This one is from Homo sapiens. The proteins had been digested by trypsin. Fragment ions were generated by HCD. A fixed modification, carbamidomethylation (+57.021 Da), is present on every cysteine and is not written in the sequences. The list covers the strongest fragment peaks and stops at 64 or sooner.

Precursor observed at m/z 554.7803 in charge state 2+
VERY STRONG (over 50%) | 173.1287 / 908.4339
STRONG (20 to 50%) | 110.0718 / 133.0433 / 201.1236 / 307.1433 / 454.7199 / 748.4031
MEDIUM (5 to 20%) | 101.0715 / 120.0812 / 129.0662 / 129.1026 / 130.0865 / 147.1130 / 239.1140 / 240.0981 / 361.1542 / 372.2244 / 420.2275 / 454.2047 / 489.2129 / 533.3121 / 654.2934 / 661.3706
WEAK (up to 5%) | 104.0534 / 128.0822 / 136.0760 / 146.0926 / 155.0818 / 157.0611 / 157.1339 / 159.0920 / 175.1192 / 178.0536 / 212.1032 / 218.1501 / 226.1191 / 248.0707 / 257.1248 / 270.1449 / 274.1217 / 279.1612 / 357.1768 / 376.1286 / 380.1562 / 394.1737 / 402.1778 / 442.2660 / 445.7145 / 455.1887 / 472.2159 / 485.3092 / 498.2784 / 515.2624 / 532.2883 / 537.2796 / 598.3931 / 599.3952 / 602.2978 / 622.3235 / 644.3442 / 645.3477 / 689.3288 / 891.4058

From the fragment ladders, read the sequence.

At charge 2+, a precursor m/z of 554.7803 gives a neutral mass of 1107.546 Da.

y-ion series, C-terminus onward, starting at 19.018 (water plus a proton):
y1 147.1130: +128.0952 = K
y2 307.1433: +160.0303 = C(+57.02)
y3 420.2275: +113.0842 = L/I
y4 533.3121: +113.0846 = L/I
y5 661.3706: +128.0585 = Q
y6 748.4031: +87.0325 = S
y7 908.4339: +160.0308 = C(+57.02)
How far from the last y ion to MH+? 200.12 = perhaps L/I + S, or T + V (order unknown)

b ions read from the N-terminal end; the starting point is a proton (1.007):
b2 201.1236: +200.1163 = perhaps L/I + S, or T + V (order unknown)
b3 361.1542: +160.0306 = C(+57.02)
b(n) 689.3288: +328.1746 = a stretch that the mass alone does not identify
What remains between the final b ion and the whole peptide (MH+, less water)? 401.21 = a stretch that the mass alone does not identify

The steps fix <200.1163>CSQLLCK, where a mass stands for residues that they leave open. Read L as L or I.

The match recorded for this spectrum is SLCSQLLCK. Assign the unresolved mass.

200.1163 = SL (calculated 200.116)
Whole peptide: calculated 1107.542 Da, measured 1107.546.

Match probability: 0.99
Annotation:
mz,ion
173.1287,a2
908.4339,y7
748.4031,y6
133.0433,imm(C(cam))
307.1433,y2
454.7199,y7++
201.1236,b2
420.2275,y3
533.3121,y4
147.1130,y1
661.3706,y5
489.2129,internal LCSQ
129.1026,y1-H2O
101.0715,imm(Q)
361.1542,b3
130.0865,y1-NH3
376.1286,internal CSQ
445.7145,y7-H2O++
274.1217,internal LC
891.4058,y7-NH3
515.2624,internal QLLC
248.0707,internal CS
644.3442,y5-NH3
689.3288,b6
442.2660,internal SQLL